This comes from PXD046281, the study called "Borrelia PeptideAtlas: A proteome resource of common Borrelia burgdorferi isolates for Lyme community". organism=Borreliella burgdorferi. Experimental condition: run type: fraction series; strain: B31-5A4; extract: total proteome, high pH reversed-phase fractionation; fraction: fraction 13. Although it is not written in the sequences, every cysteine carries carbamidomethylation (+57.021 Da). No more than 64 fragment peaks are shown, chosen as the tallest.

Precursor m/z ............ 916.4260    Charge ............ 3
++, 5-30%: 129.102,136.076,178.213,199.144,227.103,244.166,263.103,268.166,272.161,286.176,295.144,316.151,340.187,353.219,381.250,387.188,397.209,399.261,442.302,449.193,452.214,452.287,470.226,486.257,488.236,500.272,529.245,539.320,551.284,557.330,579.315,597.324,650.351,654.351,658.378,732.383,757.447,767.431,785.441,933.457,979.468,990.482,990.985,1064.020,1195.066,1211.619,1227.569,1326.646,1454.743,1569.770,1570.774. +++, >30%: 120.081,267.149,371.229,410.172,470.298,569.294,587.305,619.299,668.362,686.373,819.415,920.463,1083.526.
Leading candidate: FFDFFNM[Oxidation]NVDKDKYTSIGICGGR
Confidence in the match: almost certain, 99%
Modifications: oxidation on M7; Calculated monoisotopic mass: 2746.2520 Da; Intensity explained: 37%; Cleavages seen: 12 of 22; Order taken from the database: F4-V9, G18-I19, C20-R23
Matched peaks: y4 = 449.19, y6 = 619.30, y7 = 732.38, y8 = 819.42, y9 = 920.46, y10 = 1083.53, y11 = 1211.62, y12 = 1326.65, y13 = 1454.74, y14 = 1569.77, b2 = 295.14, b3 = 410.17, a2 = 267.15, internal SIGI = 371.23, imm F = 120.08, imm Y = 136.08, y14 13C = 1570.77